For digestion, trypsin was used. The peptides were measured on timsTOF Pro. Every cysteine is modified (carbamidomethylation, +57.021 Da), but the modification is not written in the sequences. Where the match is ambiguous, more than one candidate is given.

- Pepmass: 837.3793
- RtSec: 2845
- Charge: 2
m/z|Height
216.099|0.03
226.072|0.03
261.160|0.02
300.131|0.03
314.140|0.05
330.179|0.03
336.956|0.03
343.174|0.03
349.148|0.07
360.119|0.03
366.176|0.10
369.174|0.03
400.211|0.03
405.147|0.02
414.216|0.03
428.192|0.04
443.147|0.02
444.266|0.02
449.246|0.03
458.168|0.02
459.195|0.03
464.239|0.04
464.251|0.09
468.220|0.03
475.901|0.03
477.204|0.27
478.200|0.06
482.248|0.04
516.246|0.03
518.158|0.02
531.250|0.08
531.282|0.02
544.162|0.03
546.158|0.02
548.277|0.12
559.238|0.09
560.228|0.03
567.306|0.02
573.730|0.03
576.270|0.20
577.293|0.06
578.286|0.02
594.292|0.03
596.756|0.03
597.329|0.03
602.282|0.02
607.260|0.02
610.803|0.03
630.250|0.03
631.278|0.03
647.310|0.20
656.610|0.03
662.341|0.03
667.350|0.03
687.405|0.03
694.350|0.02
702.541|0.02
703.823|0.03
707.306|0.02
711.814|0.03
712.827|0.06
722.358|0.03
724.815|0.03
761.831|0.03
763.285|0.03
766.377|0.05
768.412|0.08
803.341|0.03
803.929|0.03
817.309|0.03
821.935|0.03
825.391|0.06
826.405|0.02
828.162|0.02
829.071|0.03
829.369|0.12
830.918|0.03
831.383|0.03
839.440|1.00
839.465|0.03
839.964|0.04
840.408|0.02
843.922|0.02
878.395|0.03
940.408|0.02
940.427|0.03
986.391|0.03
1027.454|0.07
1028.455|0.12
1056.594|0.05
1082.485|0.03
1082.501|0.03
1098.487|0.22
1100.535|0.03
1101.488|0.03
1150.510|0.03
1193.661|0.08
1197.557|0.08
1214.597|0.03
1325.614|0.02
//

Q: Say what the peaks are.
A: 464.251: y4, 694.350: y6, 825.391: y7, 940.427: y8, 1027.454: y9, 1098.487: y10, 1197.557: y11, 1325.614: y12, 349.148: b3, 477.204: b4, 576.270: b5, 647.310: b6, 711.814: y13-NH3^2, 459.195: b4-H2O, 559.238: b5-NH3, 548.277: a5

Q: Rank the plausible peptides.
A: YANQVASDMMVSVMK (almost certain)

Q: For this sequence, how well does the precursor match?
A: With a calculated m/z of 837.3884, the error comes to -10.9 ppm.

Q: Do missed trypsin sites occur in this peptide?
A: Missed sites: 0.

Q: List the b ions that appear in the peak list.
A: b3, b4, b5 and b6.

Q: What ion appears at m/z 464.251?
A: m/z 464.251 represents y4, namely the last 4 residues (SVMK), charge 1+.